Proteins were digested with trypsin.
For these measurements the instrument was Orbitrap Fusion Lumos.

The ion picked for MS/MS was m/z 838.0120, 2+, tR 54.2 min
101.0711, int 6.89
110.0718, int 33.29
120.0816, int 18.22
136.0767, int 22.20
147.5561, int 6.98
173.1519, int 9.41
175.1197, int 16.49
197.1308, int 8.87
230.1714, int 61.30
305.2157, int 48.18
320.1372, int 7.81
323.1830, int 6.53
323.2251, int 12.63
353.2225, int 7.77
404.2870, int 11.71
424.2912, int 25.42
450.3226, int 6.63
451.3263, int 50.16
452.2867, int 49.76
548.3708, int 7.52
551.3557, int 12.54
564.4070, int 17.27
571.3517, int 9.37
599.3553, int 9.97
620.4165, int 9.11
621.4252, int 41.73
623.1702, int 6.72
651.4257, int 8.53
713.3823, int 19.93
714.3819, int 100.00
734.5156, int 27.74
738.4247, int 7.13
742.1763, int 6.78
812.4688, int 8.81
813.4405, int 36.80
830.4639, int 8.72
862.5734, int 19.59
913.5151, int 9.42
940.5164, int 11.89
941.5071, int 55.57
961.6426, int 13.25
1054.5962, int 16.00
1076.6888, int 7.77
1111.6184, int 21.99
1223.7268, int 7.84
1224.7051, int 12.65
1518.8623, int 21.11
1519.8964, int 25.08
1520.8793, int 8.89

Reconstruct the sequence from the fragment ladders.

The neutral mass calculated from the precursor m/z 838.0120 and charge 2+ is 1674.009 Da.

y series from the C-terminal end, starting value H2O + H+ (19.018):
y1 451.3263: +432.3085 = K(+304.21)
y2 564.4070: +113.0807 = L/I
y3 621.4252: +57.0182 = G
y4 734.5156: +113.0904 = L/I
y5 862.5734: +128.0578 = Q
y6 961.6426: +99.0692 = V
y8 1223.7268: +262.0842 = a gap that may be D + F, or M + M (this step gives no order)
Going from the last y ion to the whole peptide (MH+): 451.29 = F with the terminal +304.21

b ladder (N-terminus first), start = proton (1.007):
b1 452.2867: +451.2794 = F with the terminal +304.21
b2 599.3553: +147.0686 = F
b3 714.3819: +115.0266 = D
b5 941.5071: +227.1252 = a gap that may be A + R, or L/I + N, or Q + V (this step gives no order)
b6 1054.5962: +113.0891 = L/I
b7 1111.6184: +57.0222 = G
b8 1224.7051: +113.0867 = L/I
Remainder from the last b ion to MH+ minus water: 432.30 = K(+304.21)

Peptide matched to the spectrum: (+304.21)-FFDVQLGIK(+304.21), computed mass 1674.000 Da. The masses do not tell L from I, so that choice is not read from the ladders.

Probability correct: 0.99
Annotated peaks: 101.0711 [Imm-Q]; 120.0816 [Imm-F]; 305.2157 [intact tag]; 424.2912 [a1]; 451.3263 [y1]; 452.2867 [b1]; 564.4070 [y2]; 599.3553 [b2]; 621.4252 [y3]; 714.3819 [b3]; 734.5156 [y4]; 862.5734 [y5]; 913.5151 [a5]; 941.5071 [b5]; 961.6426 [y6]; 1054.5962 [b6]; 1111.6184 [b7]; 1223.7268 [y8]; 1224.7051 [b8]